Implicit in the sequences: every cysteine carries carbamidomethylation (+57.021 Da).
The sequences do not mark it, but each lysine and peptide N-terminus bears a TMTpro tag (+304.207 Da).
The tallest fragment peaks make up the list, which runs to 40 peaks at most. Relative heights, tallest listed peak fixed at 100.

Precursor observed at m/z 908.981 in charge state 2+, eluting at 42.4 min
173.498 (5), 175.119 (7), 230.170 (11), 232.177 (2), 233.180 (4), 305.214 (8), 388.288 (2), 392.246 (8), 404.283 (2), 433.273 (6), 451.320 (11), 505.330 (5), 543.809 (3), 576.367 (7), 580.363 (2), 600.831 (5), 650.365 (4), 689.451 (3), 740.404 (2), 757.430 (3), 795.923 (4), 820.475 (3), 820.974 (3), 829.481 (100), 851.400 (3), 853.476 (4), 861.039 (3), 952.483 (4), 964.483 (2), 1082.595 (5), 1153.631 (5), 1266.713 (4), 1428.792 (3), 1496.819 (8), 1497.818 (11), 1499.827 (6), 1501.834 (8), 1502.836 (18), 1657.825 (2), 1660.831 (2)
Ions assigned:
451.320  y1
580.363  y2
853.476  y4
433.273  b1
851.400  b5
964.483  b6
305.214  whole tag
Top candidate: QCNGSLCLEK - 0.90
Chemical formula: C63[13C]14H131N17[15N]4O24S2 | Calculated monoisotopic mass: 1815.9468 Da | Share of listed intensity explained: 12% | Bond coverage: 5 of 9 | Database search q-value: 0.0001 | Protein match: BCL11 transcription factor A (Bcl11a, A0A8I6ATN1) | Protein's organism: Rattus norvegicus | Observed mass: 1815.947 Da

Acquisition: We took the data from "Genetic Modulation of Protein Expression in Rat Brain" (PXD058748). The sample was prepared from Rattus norvegicus. Recorded for this sample: material: whole brain. Digestion of the proteins employed trypsin. Instrument: Orbitrap Fusion (fragmentation by HCD).